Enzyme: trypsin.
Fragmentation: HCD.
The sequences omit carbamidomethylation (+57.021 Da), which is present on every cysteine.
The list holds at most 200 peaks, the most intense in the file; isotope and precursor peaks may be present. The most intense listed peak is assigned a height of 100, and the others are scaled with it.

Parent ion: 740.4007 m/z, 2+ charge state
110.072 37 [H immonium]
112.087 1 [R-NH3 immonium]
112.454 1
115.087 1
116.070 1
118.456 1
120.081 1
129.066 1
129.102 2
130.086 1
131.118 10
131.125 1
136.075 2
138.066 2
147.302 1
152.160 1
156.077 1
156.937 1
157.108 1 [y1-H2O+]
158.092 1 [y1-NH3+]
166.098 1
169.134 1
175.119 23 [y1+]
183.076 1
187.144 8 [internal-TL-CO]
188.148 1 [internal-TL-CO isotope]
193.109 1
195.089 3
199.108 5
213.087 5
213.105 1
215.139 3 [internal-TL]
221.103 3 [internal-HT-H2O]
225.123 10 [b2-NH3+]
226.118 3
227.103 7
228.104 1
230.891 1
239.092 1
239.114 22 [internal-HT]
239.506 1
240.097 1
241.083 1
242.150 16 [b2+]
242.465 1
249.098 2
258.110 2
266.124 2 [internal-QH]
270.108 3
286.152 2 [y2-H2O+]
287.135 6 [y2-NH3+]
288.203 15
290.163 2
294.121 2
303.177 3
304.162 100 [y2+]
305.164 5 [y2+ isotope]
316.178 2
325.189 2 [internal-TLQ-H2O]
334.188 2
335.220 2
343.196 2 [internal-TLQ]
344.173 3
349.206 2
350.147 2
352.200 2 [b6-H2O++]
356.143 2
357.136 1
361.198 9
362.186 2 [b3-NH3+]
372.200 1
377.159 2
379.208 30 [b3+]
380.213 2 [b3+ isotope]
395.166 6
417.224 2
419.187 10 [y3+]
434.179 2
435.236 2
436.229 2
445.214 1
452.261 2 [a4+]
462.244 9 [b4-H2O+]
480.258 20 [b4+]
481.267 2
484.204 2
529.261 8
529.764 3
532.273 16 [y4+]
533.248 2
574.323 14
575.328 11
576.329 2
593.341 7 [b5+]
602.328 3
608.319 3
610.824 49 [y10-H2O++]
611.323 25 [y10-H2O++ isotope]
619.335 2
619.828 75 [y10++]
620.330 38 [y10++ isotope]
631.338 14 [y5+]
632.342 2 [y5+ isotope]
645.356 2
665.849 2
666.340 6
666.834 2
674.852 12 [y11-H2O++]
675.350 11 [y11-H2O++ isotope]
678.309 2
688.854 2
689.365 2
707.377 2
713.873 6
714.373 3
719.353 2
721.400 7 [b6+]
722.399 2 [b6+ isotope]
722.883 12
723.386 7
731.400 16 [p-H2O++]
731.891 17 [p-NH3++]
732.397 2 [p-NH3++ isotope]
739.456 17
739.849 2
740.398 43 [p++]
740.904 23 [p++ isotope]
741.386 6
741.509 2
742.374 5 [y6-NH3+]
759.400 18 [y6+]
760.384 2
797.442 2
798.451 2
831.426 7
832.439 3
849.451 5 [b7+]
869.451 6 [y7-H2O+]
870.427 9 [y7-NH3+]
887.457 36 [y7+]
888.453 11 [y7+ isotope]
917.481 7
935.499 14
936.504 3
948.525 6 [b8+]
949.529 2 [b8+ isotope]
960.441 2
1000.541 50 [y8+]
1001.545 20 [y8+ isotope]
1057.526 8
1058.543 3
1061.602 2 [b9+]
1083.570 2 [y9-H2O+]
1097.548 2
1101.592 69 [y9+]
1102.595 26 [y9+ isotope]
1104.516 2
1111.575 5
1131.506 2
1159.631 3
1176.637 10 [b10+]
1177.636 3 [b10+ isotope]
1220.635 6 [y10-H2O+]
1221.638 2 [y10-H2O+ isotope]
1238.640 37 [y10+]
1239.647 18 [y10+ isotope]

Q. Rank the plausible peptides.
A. LQHTLQQVLDQ(deam)R (firm, 99%)